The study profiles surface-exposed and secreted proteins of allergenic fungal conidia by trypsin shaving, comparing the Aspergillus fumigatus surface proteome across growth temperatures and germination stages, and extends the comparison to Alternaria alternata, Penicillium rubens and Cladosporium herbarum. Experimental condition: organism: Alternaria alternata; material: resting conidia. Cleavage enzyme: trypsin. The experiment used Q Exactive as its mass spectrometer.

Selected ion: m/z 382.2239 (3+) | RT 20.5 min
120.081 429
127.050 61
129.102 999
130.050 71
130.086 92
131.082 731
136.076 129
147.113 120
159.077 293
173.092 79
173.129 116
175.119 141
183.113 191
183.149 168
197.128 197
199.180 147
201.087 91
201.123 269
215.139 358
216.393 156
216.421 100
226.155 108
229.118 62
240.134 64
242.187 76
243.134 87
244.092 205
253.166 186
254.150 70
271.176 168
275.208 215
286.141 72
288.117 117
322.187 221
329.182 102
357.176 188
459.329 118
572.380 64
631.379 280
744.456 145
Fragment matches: 129.102 [y(1)-H2O+], 131.082 [a(2)+], 159.077 [b(2)+], 631.379 [y(6)+], 275.208 [y(2)+], 244.092 [int(GDA)], 357.176 [int(IGDA)], 744.456 [y(7)+], 147.113 [y(1)+], 459.329 [y(4)+], 288.117 [b(3)+], 130.086 [y(1)-NH3+], 286.141 [int(IGD)]
Candidates, best first:
1. SAELIGDAIKK (very strong)
PTMs: none
Formula: C50H89N13O17
Calculated mass: 1143.6499 Da
Mass error: -0.1 ppm
Matched intensity: 48%
Backbone bonds with an ion: 7 of 10
Measured neutral mass: 1143.650 Da
Order not shown by the fragments: S1-A2, G6-D7, A8-I9